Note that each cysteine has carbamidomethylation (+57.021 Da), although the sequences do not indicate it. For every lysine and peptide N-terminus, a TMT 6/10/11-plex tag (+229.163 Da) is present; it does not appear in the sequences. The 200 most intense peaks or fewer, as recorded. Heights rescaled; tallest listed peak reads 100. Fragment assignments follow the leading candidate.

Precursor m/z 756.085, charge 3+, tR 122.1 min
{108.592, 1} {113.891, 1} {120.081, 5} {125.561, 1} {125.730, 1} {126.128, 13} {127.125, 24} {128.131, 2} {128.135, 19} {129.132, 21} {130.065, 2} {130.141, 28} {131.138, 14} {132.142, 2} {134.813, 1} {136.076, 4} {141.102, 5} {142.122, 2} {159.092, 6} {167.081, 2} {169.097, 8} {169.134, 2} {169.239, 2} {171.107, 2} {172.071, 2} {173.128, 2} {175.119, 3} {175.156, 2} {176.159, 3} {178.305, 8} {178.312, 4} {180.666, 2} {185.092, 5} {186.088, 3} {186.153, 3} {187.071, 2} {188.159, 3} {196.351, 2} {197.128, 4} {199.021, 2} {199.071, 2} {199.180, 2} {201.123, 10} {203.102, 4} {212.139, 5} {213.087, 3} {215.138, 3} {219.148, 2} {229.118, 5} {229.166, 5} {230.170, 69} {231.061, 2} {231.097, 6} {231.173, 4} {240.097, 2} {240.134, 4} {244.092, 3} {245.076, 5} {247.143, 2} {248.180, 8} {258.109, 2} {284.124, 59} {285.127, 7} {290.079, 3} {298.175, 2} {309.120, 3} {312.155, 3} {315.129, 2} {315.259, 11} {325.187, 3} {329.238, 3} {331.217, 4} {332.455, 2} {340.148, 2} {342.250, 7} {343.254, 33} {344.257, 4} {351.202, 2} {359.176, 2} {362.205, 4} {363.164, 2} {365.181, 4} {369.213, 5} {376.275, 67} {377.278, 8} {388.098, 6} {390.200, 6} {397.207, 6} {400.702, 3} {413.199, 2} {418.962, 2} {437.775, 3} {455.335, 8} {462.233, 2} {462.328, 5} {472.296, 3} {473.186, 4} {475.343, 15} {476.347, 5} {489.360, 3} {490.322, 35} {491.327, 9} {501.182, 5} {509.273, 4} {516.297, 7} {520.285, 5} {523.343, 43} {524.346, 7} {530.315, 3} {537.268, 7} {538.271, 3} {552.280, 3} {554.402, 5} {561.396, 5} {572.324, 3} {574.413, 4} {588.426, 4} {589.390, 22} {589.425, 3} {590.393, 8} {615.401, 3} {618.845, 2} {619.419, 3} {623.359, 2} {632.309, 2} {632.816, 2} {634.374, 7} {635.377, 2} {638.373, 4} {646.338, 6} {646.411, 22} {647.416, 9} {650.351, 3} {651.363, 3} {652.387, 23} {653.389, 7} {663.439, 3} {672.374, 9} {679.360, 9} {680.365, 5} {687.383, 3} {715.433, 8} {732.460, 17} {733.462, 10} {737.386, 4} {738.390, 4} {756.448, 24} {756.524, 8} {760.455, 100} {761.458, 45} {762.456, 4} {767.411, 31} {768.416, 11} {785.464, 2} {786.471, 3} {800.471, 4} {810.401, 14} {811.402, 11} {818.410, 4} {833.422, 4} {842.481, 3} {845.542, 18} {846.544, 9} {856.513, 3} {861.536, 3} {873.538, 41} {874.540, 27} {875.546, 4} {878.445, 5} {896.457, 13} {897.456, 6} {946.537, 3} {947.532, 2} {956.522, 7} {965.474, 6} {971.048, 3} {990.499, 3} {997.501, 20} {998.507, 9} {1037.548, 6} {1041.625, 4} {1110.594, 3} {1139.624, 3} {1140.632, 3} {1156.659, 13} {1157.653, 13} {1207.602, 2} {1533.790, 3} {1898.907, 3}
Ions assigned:
- 376.275: y1
- 523.343: y2
- 652.387: y3
- 767.411: y4
- 896.457: y5
- 997.501: y6
- 1110.594: y7
- 343.254: b1
- 490.322: b2
- 589.390: b3
- 646.411: b4
- 760.455: b5
- 873.538: b6
- 1041.625: b8
- 1156.659: b9
- 634.374: y3-H2O
- 878.445: y5-H2O
- 1207.602: y8-H2O
- 856.513: b6-NH3
- 1139.624: b9-NH3
- 315.259: a1
- 462.328: a2
- 561.396: a3
- 732.460: a5
- 845.542: a6
- 141.102: int. PA-CO
- 169.097: int. PA
- 172.071: int. GN
- 187.071: int. AD
- 197.128: int. IT-H2O
- 201.123: int. DI-CO
- 203.102: int. TE-CO
- 213.087: int. TE-H2O
- 215.138: int. IT
- 219.148: int. FV-CO
- 229.118: int. DI
- 231.097: int. TE
- 245.076: int. ED
- 247.143: int. FV
- 284.124: int. PAD
- 325.187: int. NLP
- 397.207: int. LPAD
- 120.081: imm F
- 230.170: intact tag
- 126.128: reporter
- 127.125: reporter
- 128.131: reporter
- 128.135: reporter
- 129.132: reporter
- 130.141: reporter
- 131.138: reporter
- 132.142: reporter M+1
- 231.173: intact tag M+1
- 285.127: int. PAD M+1
- 344.257: b1 M+1
- 377.278: y1 M+1
- 491.327: b2 M+1
- 524.346: y2 M+1
- 590.393: b3 M+1
- 635.377: y3-H2O M+1
- 647.416: b4 M+1
- 653.389: y3 M+1
- 733.462: a5 M+1
- 761.458: b5 M+1
- 762.456: b5 M+2
- 768.416: y4 M+1
- 846.544: a6 M+1
- 874.540: b6 M+1
- 875.546: b6 M+2
- 897.456: y5 M+1
- 998.507: y6 M+1
- 1140.632: b9-NH3 M+1
- 1157.653: b9 M+1
Call: LFVGNLPADITEDEFK [99%]
Mods: only the fixed ones
Molecular formula: C99[13C]8H166N20[15N]2O31
Monoisotopic mass: 2265.2298 Da
Matched intensity: 70%
Bond coverage: 14 of 15
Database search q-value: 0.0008
Source protein: Splicing factor, proline- and glutamine-rich (Sfpq, Q8VIJ6)
Residues: 291-306
Organism: Mus musculus
Observed mass: 2265.233 Da
Order not fixed by the main ion series: P7-A8

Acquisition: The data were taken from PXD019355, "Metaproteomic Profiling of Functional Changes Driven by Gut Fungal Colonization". The material is from Mus musculus. The sample: material: jejunal tissue. Protease used: trypsin. Fragmentation: HCD; instrument: Orbitrap Fusion Lumos.